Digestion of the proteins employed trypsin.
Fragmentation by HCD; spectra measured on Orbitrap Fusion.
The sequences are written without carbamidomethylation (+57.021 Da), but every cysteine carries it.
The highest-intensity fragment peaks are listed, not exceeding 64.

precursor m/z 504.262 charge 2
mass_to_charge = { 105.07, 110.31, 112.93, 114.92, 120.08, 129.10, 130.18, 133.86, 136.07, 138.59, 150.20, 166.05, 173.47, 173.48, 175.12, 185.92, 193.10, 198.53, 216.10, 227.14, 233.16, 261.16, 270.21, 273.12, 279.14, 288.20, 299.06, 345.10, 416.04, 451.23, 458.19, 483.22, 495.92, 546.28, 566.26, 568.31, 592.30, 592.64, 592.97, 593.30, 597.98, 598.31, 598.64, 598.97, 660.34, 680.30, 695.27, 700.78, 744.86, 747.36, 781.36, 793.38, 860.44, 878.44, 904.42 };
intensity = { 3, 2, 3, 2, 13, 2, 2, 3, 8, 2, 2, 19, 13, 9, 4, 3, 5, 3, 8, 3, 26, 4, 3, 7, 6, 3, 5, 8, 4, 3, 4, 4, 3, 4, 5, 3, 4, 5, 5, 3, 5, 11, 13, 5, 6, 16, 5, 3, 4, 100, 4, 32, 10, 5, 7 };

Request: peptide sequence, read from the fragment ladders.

Neutral mass 1006.509 Da (precursor m/z 504.262, 2+).

The y-ion series, read from the C-terminus, with a start of 19.018 (water plus a proton):
y1 175.12: +156.10 = R
y2 288.20: +113.08 = L/I
y4 546.28: +258.08 = a mass that would fit E + E
y5 660.34: +114.06 = N
y6 747.36: +87.02 = S
y7 860.44: +113.08 = L/I
Last y ion to whole peptide (MH+): 147.08 = F

What the steps support is FLSN<258.08>LR; they leave the rest open. Mass does not tell L from I, so L stands for either.

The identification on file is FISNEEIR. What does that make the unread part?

258.08 = EE (calculated 258.085)
Peptide mass: 1006.508 Da (calculated).

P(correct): 99%
Annotated peaks: y1 = 175.12; y2 = 288.20; y4 = 546.28; y5 = 660.34; y6 = 747.36; y7 = 860.44; b2 = 261.16; a2 = 233.16; Imm-F = 120.08